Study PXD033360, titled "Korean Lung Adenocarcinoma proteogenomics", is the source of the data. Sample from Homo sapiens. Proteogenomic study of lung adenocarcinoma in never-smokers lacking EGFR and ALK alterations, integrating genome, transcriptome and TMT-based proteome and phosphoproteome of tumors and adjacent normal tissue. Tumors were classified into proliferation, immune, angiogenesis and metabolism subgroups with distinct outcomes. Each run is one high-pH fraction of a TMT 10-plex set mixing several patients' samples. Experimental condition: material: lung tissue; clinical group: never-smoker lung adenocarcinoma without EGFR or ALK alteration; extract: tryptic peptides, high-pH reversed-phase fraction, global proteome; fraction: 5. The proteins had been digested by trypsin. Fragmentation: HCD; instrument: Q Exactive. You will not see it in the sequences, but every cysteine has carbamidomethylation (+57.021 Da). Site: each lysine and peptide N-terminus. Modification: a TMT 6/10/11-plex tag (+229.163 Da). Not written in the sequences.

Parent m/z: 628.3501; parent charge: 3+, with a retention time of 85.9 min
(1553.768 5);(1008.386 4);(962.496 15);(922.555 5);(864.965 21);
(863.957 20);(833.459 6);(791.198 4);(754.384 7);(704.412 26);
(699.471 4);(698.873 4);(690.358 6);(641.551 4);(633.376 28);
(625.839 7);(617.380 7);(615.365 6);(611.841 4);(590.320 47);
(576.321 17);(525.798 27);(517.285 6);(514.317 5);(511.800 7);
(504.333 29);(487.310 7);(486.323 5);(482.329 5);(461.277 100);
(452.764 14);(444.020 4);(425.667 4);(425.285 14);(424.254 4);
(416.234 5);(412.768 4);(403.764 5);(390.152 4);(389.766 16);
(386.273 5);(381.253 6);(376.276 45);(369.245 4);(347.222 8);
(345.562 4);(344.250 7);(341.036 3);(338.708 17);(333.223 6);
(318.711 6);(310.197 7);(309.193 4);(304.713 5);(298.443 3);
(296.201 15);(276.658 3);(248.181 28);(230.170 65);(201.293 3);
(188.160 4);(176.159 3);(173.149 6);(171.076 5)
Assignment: RLHGLDEEAEQK
Assignment confidence: confident
Modified residues: only the fixed ones
Molecular formula: C75[13C]8H137N21[15N]2O26
Mass error: -1.6 ppm
Share of listed intensity explained: 65%
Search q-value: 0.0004
Source protein: DNA replication licensing factor MCM4 (MCM4, P33991)
Neutral mass: 1882.028 Da
Residues the ladder does not order: L2-H3
Annotated peaks:
* 230.170 = cleaved tag
* 310.197 = b_3-NH3++
* 318.711 = b_3++
* 338.708 = b_4-NH3++
* 347.222 = b_4++
* 376.276 = y_1
* 386.273 = b_1
* 403.764 = b_5++
* 452.764 = b_6-NH3++
* 461.277 = b_6++
* 482.329 = b_2-NH3
* 486.323 = y_2-H2O
* 487.310 = y_2-NH3
* 504.333 = y_2
* 517.285 = b_7-NH3++
* 525.798 = b_7++
* 590.320 = b_8++
* 615.365 = y_3-H2O
* 625.839 = b_9++
* 633.376 = y_3
* 690.358 = b_10++
* 704.412 = y_4
* 754.384 = b_11++
* 833.459 = y_5
* 962.496 = y_6